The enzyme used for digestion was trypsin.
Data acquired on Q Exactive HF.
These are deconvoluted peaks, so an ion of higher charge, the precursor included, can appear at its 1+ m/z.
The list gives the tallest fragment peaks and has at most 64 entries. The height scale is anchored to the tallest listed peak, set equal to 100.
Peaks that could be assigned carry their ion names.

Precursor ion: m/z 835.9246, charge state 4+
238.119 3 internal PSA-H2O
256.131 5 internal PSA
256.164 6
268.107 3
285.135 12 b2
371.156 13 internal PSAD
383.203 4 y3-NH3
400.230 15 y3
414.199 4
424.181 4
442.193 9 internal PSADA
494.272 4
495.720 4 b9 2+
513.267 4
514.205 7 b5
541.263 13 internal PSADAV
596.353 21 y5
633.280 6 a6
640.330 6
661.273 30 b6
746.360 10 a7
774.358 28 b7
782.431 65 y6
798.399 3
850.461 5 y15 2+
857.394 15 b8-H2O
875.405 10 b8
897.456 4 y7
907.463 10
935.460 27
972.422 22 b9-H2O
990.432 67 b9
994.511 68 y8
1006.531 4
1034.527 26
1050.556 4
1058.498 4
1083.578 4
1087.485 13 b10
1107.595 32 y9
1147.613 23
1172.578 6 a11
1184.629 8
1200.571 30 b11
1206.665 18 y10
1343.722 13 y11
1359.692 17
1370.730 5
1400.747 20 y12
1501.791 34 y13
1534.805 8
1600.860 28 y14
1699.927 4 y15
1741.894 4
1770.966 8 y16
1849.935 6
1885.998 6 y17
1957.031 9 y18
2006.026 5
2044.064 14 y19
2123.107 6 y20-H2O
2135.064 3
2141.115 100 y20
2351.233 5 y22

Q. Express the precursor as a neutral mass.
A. With 1.00728 as the proton mass, (m/z − 1.00728) × 4 = 3339.669 Da.

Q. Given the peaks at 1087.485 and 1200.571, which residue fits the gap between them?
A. The spacing of 113.086 matches leucine or isoleucine (L/I), whose residue mass is 113.084.

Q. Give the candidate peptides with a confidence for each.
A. FHGGDFLTDPLPSADAVVTGHVLPDWPVPQR, probability 0.99

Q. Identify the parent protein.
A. Demethylspheroidene O-methyltransferase (crtF1, A0ABY3YU44), residues 228 to 258.

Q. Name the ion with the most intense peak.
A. The identity of the m/z 2141.115 peak is y20: the last 20 residues (PSADAVVTGHVLPDWPVPQR), charge 1+.

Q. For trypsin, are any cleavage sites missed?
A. No.